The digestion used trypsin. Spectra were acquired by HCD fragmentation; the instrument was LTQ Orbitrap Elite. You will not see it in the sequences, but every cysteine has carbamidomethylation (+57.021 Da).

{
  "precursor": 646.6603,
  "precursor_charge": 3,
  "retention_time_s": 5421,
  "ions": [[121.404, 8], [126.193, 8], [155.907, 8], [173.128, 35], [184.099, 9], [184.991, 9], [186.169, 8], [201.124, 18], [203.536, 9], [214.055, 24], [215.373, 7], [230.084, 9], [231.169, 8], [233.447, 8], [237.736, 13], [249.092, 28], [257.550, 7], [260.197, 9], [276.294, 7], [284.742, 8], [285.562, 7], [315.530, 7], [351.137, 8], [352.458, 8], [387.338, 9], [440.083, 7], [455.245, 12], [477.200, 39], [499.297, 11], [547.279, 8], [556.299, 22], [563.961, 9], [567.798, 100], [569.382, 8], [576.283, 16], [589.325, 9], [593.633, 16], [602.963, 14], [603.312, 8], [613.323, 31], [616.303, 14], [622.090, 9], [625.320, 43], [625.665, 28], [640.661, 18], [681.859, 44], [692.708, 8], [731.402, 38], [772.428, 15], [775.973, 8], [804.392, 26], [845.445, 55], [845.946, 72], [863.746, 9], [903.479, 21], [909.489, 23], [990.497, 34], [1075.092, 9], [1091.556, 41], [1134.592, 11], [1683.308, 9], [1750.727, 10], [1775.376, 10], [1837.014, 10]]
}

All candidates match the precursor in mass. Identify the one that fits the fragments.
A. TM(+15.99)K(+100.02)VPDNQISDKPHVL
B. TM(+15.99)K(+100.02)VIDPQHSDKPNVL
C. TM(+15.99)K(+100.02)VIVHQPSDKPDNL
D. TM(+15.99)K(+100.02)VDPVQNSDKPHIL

TM(+15.99)K(+100.02)VIDPQHSDKPNVL, labeled B. Tally of matched b and y ions: 6 for A, 13 for B, 6 for C and 5 for D.

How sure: probable
Annotation: 231.169 = y2, 249.092 = b2, 455.245 = y8²⁺, 477.200 = b3, 556.299 = int. K(+100.02)VID, 567.798 = y10²⁺, 576.283 = b4, 616.303 = y11-H2O²⁺, 625.320 = y11²⁺, 640.661 = p-H2O³⁺, 681.859 = y12²⁺, 731.402 = y13²⁺, 772.428 = y7, 804.392 = b6, 845.445 = y14²⁺, 845.946 = y14²⁺ isotope, 909.489 = y8, 1134.592 = y10